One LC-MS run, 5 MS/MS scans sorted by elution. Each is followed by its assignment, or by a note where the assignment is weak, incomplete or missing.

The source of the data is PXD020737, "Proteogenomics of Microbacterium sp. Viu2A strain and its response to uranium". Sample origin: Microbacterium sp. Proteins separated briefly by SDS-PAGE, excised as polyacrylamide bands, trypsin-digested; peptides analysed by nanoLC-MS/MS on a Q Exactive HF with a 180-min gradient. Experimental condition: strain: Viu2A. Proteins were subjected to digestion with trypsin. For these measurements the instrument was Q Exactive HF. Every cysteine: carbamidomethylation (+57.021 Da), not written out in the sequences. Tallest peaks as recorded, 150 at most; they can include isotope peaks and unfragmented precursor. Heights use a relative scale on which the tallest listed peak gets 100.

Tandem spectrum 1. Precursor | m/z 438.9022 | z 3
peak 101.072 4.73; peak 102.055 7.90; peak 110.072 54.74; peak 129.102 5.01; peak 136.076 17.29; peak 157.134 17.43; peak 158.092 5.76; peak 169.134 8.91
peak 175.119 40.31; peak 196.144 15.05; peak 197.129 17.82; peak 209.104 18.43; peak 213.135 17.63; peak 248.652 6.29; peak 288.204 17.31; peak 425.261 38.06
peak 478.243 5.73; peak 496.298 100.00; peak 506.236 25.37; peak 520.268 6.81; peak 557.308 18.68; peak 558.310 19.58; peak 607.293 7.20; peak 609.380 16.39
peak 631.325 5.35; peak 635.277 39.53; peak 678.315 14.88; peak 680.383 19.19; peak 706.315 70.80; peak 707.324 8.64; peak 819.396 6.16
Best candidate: DRAYEAIAHIR (0.99)
Peaks accounted for:
ion	m/z
y1	175.119
y2	288.204
y3	425.261
y3 2+	213.135
y4	496.298
y4 2+	248.652
y5	609.380
b4	506.236
b5	635.277
b6	706.315
b7	819.396
y1-NH3	158.092
a4	478.243
a6	678.315
int. AH	209.104
Imm-E	102.055
Imm-H	110.072
Imm-Y	136.076
b6 13C	707.324

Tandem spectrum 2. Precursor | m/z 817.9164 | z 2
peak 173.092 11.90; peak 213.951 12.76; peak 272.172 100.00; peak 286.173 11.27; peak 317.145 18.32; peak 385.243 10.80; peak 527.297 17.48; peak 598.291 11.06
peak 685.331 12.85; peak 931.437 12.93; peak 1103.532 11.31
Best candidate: LPYASTAFVSPGGDPR (0.90)
Peaks accounted for:
ion	m/z
y2	272.172
y6	598.291
y7	685.331
y11	1103.532
int. TA	173.092

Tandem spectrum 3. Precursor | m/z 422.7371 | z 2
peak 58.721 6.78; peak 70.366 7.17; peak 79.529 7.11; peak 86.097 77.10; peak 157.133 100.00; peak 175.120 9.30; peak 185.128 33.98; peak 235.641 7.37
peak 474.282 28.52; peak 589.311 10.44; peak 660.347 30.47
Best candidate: ALADLWR (0.99)
Peaks accounted for:
ion	m/z
y1	175.120
y3	474.282
y4	589.311
y5	660.347
b2	185.128
a2	157.133
Imm-L/I	86.097

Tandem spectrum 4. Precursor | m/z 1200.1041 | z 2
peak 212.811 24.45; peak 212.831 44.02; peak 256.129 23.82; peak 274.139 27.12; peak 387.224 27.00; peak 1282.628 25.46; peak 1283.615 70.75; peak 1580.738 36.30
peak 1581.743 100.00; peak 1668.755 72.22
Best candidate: TTALVFVSPSNPTGSVYTAEETK (0.60); something unlisted (0.40)
Peaks accounted for:
ion	m/z
y12	1282.628
y15	1580.738
b3	274.139
b4	387.224
b3-H2O	256.129

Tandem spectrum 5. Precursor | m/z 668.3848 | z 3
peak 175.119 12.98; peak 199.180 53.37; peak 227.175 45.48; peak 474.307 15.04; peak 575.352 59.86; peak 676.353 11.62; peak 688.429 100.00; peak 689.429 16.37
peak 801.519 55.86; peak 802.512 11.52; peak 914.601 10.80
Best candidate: LLAEGSTGSATTLIITSLVR (0.90)
Peaks accounted for:
ion	m/z
y1	175.119
y4	474.307
y5	575.352
y6	688.429
y7	801.519
y8	914.601
b2	227.175
a2	199.180
y6 13C	689.429